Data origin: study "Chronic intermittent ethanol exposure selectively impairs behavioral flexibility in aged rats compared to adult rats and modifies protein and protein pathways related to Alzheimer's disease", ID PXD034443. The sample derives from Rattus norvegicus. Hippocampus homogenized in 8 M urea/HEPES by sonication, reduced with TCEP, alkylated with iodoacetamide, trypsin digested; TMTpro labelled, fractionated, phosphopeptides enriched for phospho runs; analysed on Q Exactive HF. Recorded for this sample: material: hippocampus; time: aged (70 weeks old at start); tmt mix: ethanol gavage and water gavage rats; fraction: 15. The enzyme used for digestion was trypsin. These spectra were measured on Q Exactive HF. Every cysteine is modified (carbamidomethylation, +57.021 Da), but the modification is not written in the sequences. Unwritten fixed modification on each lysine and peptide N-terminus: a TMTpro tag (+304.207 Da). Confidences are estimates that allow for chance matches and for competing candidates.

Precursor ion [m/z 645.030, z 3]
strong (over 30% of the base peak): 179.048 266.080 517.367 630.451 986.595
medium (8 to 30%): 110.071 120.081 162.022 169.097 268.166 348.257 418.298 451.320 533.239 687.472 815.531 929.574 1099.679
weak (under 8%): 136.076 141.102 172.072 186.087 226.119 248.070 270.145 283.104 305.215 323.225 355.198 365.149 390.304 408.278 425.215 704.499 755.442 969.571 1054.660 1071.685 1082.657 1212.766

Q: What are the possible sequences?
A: LVIGQNGILSTPAVSC
Posterior probability: 99%
Close rivals: none in contention

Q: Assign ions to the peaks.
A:
986.595,b7
179.048,y1
517.367,b2
266.080,y2
630.451,b3
815.531,b5
418.298,b1
687.472,b4
169.097,internal PA
1099.679,b8
929.574,b6
533.239,y5
268.166,internal PAV
141.102,internal PA-CO
969.571,b7-NH3
305.215,whole tag
186.087,internal GQ
1212.766,b9
1082.657,b8-NH3
172.072,internal NG
270.145,internal TPA
248.070,y2-H2O
355.198,internal PAVS
365.149,y3
390.304,a1
1071.685,a8

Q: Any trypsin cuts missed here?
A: None present.

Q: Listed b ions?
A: b1, b2, b3, b4, b5, b6, b7, b8 and b9.

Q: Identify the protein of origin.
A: Phosphoglucomutase-1 (Pgm1, P38652), residues 86 to 101.